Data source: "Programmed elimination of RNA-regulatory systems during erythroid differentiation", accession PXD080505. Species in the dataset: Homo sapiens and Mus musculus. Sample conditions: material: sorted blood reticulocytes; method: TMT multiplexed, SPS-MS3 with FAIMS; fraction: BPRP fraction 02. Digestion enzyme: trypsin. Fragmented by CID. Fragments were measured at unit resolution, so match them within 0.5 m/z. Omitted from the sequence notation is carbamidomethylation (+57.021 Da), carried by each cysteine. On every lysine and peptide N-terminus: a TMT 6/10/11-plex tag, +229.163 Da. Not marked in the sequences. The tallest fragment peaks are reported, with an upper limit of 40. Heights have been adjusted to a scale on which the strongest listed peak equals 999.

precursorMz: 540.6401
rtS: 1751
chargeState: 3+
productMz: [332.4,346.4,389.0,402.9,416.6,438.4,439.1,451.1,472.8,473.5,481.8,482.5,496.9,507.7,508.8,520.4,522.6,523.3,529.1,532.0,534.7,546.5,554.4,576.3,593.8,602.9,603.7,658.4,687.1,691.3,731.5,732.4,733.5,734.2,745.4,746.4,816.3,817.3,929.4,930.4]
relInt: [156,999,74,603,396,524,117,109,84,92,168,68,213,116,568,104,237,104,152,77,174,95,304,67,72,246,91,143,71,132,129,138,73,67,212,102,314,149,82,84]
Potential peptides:
- QPVHLASELPSGR, probability 0.99
PTMs: only the fixed ones; Precursor error: -0.6 ppm; Explained intensity: 64%; Bonds covered: 7 of 12; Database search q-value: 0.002; Taxon: Mus musculus; Neutral mass: 1618.898 Da; Order not fixed by the main ion series: Q1-V3, P10-R13
Matched peaks: 346.4 is b4^2, 402.9 is b5^2, 416.6 is y4, 438.4 is b6^2, 472.8 is b7-H2O^2, 481.8 is b7^2, 529.1 is y5, 534.7 is precursor-H2O^3, 546.5 is b8^2, 554.4 is b3, 593.8 is b9-H2O^2, 602.9 is b9^2, 658.4 is y6, 691.3 is b4, 745.4 is y7, 746.4 is y7 13C, 816.3 is y8, 817.3 is y8 13C, 929.4 is y9